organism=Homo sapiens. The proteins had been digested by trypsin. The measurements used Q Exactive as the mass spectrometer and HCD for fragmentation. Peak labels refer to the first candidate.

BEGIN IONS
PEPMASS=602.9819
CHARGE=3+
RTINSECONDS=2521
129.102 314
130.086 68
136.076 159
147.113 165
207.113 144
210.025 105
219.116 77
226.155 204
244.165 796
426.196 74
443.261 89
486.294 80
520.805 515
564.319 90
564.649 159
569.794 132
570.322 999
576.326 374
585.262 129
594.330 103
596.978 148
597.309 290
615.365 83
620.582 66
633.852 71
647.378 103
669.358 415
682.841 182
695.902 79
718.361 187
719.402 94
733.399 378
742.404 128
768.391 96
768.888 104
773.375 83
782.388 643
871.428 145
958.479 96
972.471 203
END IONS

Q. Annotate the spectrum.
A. 129.10 (y1-H2O), 130.09 (y1-NH3), 147.11 (y1), 226.16 (y2-H2O), 244.17 (y2), 426.20 (internal PEAQ), 443.26 (y4), 486.29 (b8^2), 520.81 (b9-H3PO4^2), 569.79 (b9^2), 570.32 (precursor-H3PO4^3), 596.98 (precursor-H2O^3), 597.31 (precursor-NH3^3), 615.37 (b5), 633.85 (b11-H3PO4^2), 669.36 (y6), 682.84 (b11^2), 718.36 (b12^2), 733.40 (b13-H3PO4^2), 782.39 (b13^2)

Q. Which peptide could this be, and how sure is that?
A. RTMLLLSRS(ph)PEAQPK
Estimated confidence: 0.95
Close rivals: -

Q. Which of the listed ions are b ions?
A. b5, b8, b9, b11, b12 and b13.

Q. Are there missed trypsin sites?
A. 2 in total, after R1 and R8.